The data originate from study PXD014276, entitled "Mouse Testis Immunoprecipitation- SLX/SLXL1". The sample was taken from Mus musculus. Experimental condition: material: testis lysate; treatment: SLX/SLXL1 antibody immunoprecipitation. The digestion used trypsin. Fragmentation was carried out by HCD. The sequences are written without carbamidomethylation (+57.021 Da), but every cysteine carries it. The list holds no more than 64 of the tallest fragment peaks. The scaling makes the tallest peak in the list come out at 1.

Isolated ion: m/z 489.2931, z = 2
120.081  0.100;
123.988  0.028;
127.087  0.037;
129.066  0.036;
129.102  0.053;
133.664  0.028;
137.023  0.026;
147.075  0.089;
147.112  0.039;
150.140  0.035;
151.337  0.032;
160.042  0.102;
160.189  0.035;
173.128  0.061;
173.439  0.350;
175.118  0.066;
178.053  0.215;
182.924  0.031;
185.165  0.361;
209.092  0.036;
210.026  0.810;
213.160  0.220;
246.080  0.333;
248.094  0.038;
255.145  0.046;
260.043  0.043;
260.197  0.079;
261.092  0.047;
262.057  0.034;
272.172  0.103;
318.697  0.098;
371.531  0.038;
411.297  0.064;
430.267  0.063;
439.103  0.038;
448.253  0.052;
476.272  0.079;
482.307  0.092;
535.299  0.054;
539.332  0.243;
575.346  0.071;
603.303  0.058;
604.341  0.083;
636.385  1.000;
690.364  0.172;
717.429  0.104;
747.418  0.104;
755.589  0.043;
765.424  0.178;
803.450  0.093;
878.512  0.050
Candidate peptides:
- VLEPGPLPR: 0.99
Precursor error: +1.1 ppm; Share of listed intensity explained: 41%; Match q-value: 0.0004; Species: Mus musculus
What each peak is: 175.118 = y1, 185.165 = a2, 213.160 = b2, 255.145 = y2-NH3, 272.172 = y2, 318.697 = y6 2+, 482.307 = y4, 539.332 = y5, 636.385 = y6, 747.418 = y7-H2O, 765.424 = y7, 878.512 = y8